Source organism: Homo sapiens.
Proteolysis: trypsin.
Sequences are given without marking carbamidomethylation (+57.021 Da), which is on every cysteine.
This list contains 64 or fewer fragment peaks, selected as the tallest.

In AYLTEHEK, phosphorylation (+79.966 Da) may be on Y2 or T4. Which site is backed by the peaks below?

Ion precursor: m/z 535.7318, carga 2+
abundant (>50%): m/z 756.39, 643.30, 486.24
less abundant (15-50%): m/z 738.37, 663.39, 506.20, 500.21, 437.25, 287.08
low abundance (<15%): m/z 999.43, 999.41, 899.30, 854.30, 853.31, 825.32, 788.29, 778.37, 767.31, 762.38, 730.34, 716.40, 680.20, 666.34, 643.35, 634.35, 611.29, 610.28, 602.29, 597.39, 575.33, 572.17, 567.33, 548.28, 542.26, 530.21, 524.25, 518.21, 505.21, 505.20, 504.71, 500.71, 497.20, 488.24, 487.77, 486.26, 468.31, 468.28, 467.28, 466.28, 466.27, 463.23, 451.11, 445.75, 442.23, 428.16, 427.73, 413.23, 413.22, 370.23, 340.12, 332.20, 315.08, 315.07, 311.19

Assigned site Y2: AY(ph)LTEHEK. Putting the modification on Y2 matches b2 at 315.07, y5 at 643.30 and y6 at 756.39; putting it on T4 does not.

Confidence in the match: almost certain
Labelled peaks: 287.08 a2, 315.07 b2, 413.22 y3, 428.16 b3, 497.20 int TEHE, 500.21 y7++, 524.25 y4-H2O, 542.26 y4, 643.30 y5, 738.37 y6-H2O, 756.39 y6, 999.41 y7